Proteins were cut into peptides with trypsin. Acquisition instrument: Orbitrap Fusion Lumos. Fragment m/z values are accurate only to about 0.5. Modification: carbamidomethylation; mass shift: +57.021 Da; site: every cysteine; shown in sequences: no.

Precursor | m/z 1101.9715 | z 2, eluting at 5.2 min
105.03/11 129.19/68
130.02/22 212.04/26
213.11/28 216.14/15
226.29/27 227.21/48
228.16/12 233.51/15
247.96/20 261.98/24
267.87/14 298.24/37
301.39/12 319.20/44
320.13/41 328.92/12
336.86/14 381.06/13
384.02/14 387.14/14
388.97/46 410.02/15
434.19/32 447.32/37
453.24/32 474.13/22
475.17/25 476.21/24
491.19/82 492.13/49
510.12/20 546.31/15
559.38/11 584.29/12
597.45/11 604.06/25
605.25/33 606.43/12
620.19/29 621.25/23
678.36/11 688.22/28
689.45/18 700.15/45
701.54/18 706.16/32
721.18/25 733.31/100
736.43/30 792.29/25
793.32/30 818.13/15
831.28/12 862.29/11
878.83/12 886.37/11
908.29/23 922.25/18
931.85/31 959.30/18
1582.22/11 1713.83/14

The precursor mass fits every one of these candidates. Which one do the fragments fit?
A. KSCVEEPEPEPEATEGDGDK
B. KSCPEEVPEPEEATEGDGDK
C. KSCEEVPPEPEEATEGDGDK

A, peptide KSCVEEPEPEPEATEGDGDK. b and y ion matches: 14 for A, 10 for B and 10 for C.

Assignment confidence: 0.99
Assigned peaks: b6 = 733.31 | y5 = 491.19 | y1-18 = 129.19 | y3 = 319.20 | y4 = 434.19 | y6 = 620.19 | y7 = 721.18 | y8 = 792.29 | b4 = 475.17 | y2 = 261.98 | y5-17 = 474.13 | b8 = 959.30 | b2 = 216.14 | y13-18(2+) = 678.36